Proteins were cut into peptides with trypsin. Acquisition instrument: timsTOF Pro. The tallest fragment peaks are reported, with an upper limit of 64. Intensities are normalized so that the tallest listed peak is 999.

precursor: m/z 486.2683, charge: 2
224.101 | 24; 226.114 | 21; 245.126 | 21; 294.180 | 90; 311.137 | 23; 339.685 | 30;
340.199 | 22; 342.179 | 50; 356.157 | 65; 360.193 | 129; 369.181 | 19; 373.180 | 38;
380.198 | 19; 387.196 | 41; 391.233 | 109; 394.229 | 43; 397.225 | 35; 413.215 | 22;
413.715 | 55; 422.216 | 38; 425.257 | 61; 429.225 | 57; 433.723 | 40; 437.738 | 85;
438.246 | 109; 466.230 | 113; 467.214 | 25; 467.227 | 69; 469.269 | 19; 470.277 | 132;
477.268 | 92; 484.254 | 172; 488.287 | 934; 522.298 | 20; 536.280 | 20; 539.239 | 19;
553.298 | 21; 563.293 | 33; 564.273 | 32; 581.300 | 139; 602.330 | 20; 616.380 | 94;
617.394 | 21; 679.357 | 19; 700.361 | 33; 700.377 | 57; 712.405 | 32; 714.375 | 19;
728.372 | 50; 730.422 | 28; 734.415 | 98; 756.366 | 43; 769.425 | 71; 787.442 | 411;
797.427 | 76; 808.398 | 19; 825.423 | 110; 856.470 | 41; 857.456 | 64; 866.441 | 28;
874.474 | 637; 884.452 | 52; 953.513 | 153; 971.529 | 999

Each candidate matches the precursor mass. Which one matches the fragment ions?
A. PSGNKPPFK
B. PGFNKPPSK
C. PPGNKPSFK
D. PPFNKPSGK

A = PSGNKPPFK. Matched b and y ions by option: 15 for A, 4 for B, 6 for C and 5 for D.

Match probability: 99%
Fragment annotation:
b_3-H2O: 224.101
internal PF: 245.126
y_2: 294.180
b_7^2+: 339.685
internal NKP: 340.199
internal PPF: 342.179
b_4: 356.157
internal SGNK: 387.196
y_3: 391.233
y_7^2+: 394.229
b_8^2+: 413.215
y_8-NH3^2+: 429.225
y_8^2+: 437.738
b_5-NH3: 467.227
y_4-H2O: 470.277
precursor-H2O^2+: 477.268
b_5: 484.254
y_4: 488.287
b_6-H2O: 563.293
b_6-NH3: 564.273
b_6: 581.300
y_5: 616.380
y_6: 730.422
y_7: 787.442
a_8: 797.427
b_8-NH3: 808.398
b_8: 825.423
y_8-H2O: 856.470
y_8-NH3: 857.456
y_8: 874.474
precursor: 971.529